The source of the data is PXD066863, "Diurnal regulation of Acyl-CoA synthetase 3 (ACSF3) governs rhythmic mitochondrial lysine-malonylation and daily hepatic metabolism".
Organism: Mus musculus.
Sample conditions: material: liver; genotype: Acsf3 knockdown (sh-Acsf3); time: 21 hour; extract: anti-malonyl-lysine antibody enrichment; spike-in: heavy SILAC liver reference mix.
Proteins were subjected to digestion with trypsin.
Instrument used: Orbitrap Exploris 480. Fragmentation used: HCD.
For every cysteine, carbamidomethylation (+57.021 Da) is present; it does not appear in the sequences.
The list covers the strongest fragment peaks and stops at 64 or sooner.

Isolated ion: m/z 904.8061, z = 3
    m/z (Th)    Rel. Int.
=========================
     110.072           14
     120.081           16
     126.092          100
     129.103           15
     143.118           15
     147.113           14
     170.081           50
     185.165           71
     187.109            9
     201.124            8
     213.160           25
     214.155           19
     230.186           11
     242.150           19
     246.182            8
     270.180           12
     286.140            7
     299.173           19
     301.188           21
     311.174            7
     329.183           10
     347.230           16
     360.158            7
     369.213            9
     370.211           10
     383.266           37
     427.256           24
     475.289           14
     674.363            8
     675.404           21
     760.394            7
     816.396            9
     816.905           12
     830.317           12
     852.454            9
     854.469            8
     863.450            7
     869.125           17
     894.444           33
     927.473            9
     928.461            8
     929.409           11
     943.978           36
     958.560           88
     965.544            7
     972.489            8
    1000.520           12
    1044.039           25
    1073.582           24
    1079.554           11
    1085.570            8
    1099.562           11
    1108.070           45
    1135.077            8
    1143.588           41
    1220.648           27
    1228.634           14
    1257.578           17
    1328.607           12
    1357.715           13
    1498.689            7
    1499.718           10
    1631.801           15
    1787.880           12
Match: LVK(mal)AGASIVGVNCHFDPSVSLQTVK (prob. 99%)
Chemical formula: C119H194N32O38S
Calculated monoisotopic mass: 2711.3953 Da
Explained intensity: 63%
Bond coverage: 18 of 24
Source protein: Betaine--homocysteine S-methyltransferase 1 (Bhmt, O35490)
Protein's organism: Mus musculus
Precursor neutral mass: 2711.396 Da
Order not fixed by the main ion series: L1-V2, G10-V11, N12-C13, P17-V19, S20-L21
Fragment assignments: 110.07 is H immonium; 120.08 is F immonium; 129.10 is y1-H2O; 147.11 is y1; 185.17 is a2; 187.11 is int(SV); 201.12 is int(SI); 213.16 is b2; 214.16 is int(LQ-CO); 242.15 is int(LQ); 246.18 is y2; 270.18 is int(IVG); 286.14 is int(K(mal)A); 311.17 is int(SLQ-H2O); 329.18 is int(SLQ); 347.23 is y3; 360.16 is int(FDP); 370.21 is int(VGVN); 427.26 is b3; 475.29 is y4; 675.40 is y6; 816.40 is y14^2+; 894.44 is y16^2+; 943.98 is y17^2+; 958.56 is y9; 1000.52 is y18^2+; 1044.04 is y19^2+; 1073.58 is y10; 1079.55 is y20^2+; 1099.56 is y21-NH3^2+; 1108.07 is y21^2+; 1135.08 is y22-NH3^2+; 1143.59 is y22^2+; 1220.65 is y11; 1357.72 is y12; 1631.80 is y14; 1787.88 is y16